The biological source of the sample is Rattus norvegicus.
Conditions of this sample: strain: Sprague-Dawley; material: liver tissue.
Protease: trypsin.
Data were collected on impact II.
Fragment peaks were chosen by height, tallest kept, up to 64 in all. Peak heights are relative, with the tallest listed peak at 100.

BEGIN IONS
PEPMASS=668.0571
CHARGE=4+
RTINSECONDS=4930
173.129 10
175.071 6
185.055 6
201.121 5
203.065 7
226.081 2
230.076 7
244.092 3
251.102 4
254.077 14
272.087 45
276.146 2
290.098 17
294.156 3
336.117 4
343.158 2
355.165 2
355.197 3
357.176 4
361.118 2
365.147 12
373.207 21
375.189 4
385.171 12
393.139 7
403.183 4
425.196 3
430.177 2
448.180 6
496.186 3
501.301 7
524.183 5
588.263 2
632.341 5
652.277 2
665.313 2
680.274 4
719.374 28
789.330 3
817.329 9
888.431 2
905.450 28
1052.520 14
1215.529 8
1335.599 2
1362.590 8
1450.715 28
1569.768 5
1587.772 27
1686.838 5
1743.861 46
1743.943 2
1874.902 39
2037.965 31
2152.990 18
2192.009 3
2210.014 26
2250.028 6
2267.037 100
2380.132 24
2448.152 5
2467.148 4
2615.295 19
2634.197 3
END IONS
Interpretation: DSSLGGDYMGVHPMGLFWSMKPEK (99%)
Mods: none | Molecular formula: C119H177N29O35S3 | Share of listed intensity explained: 81% | Protein match: Bile acid-CoA:amino acid N-acyltransferase (Baat, Q63276) | Protein positions: 63-86 | Neutral mass: 2668.199 Da | Order not shown by the fragments: D1-S2, P13-L16, P22-K24
Marked peaks: 2267.037: y20, 1743.861: y15, 272.087: b3-H2O, 1874.902: y16, 2037.965: y17, 719.374: y6, 1450.715: y12, 905.450: y7, 1587.772: y13, 2210.014: y19, 2380.132: y21, 373.207: y3, 2152.990: y18, 290.098: b3, 1052.520: y8, 385.171: b4-H2O, 173.129: internal SL-CO, 393.139: internal GGDY, 203.065: b2, 230.076: internal GGD, 501.301: y4, 175.071: a2, 185.055: b2-H2O, 632.341: y5, 1569.768: y13-H2O, 1686.838: y14, 201.121: internal SL, 403.183: b4, 2467.148: y22, 336.117: internal GDY, 294.156: internal GVH, 425.196: internal MGVH, 2192.009: y19-H2O, 355.197: y3-H2O, 888.431: y7-NH3, 343.158: internal LGGD